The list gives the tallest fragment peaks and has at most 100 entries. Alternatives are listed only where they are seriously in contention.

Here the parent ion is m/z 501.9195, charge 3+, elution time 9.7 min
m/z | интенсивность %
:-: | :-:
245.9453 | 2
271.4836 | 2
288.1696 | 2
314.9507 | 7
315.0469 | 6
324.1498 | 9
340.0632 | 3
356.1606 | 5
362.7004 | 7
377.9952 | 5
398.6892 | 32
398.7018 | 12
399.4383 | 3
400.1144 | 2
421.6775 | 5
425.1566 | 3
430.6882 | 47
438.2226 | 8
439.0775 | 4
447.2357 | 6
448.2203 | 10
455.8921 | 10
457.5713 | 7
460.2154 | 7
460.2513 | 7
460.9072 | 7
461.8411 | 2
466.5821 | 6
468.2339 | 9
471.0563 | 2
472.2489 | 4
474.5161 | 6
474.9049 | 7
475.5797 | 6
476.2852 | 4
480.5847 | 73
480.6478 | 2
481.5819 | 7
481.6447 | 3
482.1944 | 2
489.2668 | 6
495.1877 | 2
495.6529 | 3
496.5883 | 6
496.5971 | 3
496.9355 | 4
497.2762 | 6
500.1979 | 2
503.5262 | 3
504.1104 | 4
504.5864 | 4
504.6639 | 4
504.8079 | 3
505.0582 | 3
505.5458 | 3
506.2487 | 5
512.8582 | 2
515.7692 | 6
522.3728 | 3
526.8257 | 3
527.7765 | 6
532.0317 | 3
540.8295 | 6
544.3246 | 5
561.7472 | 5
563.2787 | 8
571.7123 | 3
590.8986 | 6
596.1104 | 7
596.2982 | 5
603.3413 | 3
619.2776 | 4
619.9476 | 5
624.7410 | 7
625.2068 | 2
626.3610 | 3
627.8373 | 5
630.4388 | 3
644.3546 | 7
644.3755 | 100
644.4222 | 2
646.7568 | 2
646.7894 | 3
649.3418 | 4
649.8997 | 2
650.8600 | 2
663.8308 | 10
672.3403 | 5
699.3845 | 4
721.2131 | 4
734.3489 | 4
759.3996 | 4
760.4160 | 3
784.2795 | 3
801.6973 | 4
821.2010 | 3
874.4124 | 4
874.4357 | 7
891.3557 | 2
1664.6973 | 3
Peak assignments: {"y6+": 644.38, "prec-CH4SO+++": 480.58, "b6++": 430.69, "y8+": 874.44, "y9++": 515.77, "y11-NH3++": 649.34, "y7+": 759.40, "y4+": 476.29, "y6-H2O+": 626.36}
Best hit: [Acetyl]-M[Oxidation]QRRDDPASRLT (0.90)
Mods: acetylation on the N-terminus and oxidation on M1 | Elemental formula: C59H102N22O22S | Calculated monoisotopic mass: 1502.7260 Da | Precursor mass error: +7.1 ppm | Explained intensity: 36% | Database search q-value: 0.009 | Protein: KH domain-containing, RNA-binding, signal transduction-associated protein 1 (Khdrbs1, Q60749) | Taxon: Mus musculus | Measured neutral mass: 1502.737 Da

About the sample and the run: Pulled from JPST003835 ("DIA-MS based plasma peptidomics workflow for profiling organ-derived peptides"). Source organism: Mus musculus. The sample: material: liver; extract: endogenous peptide extract. The peptides were analyzed without enzymatic digestion. Analysis was carried out on timsTOF HT.